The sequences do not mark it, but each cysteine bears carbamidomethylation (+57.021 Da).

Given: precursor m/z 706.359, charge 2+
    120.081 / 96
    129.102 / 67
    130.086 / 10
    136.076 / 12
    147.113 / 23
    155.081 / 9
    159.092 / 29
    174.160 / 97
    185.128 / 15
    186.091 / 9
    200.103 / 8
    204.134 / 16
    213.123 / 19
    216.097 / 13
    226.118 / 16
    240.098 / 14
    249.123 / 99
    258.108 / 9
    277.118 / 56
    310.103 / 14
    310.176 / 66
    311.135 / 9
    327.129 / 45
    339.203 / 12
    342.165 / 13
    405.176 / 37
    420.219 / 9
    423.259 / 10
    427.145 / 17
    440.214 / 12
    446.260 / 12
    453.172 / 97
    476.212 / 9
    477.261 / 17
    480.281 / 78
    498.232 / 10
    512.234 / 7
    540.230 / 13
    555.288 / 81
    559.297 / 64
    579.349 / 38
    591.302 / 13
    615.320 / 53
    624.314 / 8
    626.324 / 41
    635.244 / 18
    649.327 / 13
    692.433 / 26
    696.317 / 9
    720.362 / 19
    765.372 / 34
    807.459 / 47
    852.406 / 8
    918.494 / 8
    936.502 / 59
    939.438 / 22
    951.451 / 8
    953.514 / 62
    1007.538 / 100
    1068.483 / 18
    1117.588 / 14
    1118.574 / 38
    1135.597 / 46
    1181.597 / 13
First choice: FEQAEDLVGIYK (confidence 99%)
PTMs: none; Calculated mass: 1410.7031 Da; Cleavages seen: 10 of 11; Protein: NADP-dependent oxidoreductase domain-containing protein (IFD1, A0A1D8PD74); Position in protein: 308-319; Measured neutral mass: 1410.703 Da; Order not fixed by the main ion series: F1-E2
Peak assignments: 120.081 (Imm-F), 129.102 (y1-H2O), 130.086 (y1-NH3), 136.076 (Imm-Y), 147.113 (y1), 200.103 (int(QA)), 240.098 (int(EQ-H2O)), 249.123 (a2), 258.108 (int(EQ)), 277.118 (b2), 310.176 (y2), 405.176 (b3), 423.259 (y3), 476.212 (b4), 480.281 (y4), 559.297 (y10-H2O 2+), 579.349 (y5), 624.314 (y11-NH3 2+), 692.433 (y6), 807.459 (y7), 918.494 (y8-H2O), 936.502 (y8), 1007.538 (y9), 1117.588 (y10-H2O), 1118.574 (y10-NH3), 1135.597 (y10)

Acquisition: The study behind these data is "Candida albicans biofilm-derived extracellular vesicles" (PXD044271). Sample species: Candida albicans. Sample details: strain: SC5314; material: biofilm-derived extracellular vesicles; medium: RPMI 1640 with HEPES; time: 48 h biofilm growth. The protease here was trypsin. Data acquired on Q Exactive HF.